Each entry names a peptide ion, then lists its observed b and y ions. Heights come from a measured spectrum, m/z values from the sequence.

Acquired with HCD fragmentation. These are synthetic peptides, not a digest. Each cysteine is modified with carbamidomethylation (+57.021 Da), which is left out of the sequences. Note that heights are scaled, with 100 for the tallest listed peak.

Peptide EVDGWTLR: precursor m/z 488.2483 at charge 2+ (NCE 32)
ion at 175.119, 20 = y1
ion at 229.118, 6 = b2
ion at 288.169, 3 = y4(2+)
ion at 288.203, 16 = y2
ion at 389.251, 78 = y3
ion at 575.330, 24 = y4
ion at 632.352, 60 = y5
ion at 747.378, 100 = y6
ion at 846.447, 3 = y7

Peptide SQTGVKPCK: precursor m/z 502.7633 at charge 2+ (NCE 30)
ion at 147.113, 10 = y1
ion at 216.098, 71 = b2
ion at 307.143, 6 = y2
ion at 317.146, 11 = b3
ion at 344.694, 2 = y6(2+)
ion at 374.167, 4 = b4
ion at 395.218, 23 = y7(2+)
ion at 404.196, 63 = y3
ion at 459.247, 6 = y8(2+)
ion at 473.235, 3 = b5
ion at 532.291, 20 = y4
ion at 631.360, 5 = y5
ion at 688.381, 37 = y6
ion at 789.429, 100 = y7
ion at 858.414, 3 = b8

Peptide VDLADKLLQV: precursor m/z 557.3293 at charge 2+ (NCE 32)
ion at 118.086, 23 = y1
ion at 215.103, 100 = b2
ion at 246.145, 24 = y2
ion at 328.187, 36 = b3
ion at 359.229, 5 = y3
ion at 378.219, 3 = b7(2+)
ion at 399.224, 8 = b4
ion at 472.313, 4 = y4
ion at 514.251, 11 = b5
ion at 600.408, 13 = y5
ion at 642.346, 13 = b6
ion at 715.435, 50 = y6
ion at 755.430, 50 = b7
ion at 786.472, 72 = y7
ion at 868.514, 38 = b8
ion at 899.556, 42 = y8
ion at 996.572, 12 = b9
ion at 1014.583, 39 = y9

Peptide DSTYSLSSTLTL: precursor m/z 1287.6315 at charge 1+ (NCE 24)
ion at 467.177, 15 = b4
ion at 554.209, 19 = b5
ion at 621.345, 25 = y6
ion at 667.293, 56 = b6
ion at 754.325, 100 = b7
ion at 821.461, 25 = y8
ion at 841.357, 17 = b8
ion at 942.405, 37 = b9
ion at 1055.489, 54 = b10
ion at 1156.537, 92 = b11

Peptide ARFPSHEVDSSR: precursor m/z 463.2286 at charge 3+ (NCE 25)
ion at 175.119, 3 = y1
ion at 228.146, 3 = b2
ion at 262.151, 2 = y2
ion at 346.664, 1 = y6(2+)
ion at 348.682, 53 = b6(2+)
ion at 349.183, 41 = y3
ion at 375.214, 5 = b3
ion at 413.204, 100 = b7(2+)
ion at 415.194, 18 = y7(2+)
ion at 458.710, 2 = y8(2+)
ion at 462.738, 24 = b8(2+)
ion at 464.210, 48 = y4
ion at 507.236, 4 = y9(2+)
ion at 520.251, 19 = b9(2+)
ion at 559.299, 35 = b5
ion at 563.278, 72 = y5
ion at 563.767, 2 = b10(2+)
ion at 580.770, 9 = y10(2+)
ion at 607.283, 1 = b11(2+)
ion at 692.321, 58 = y6
ion at 696.358, 12 = b6
ion at 825.400, 2 = b7
ion at 829.380, 2 = y7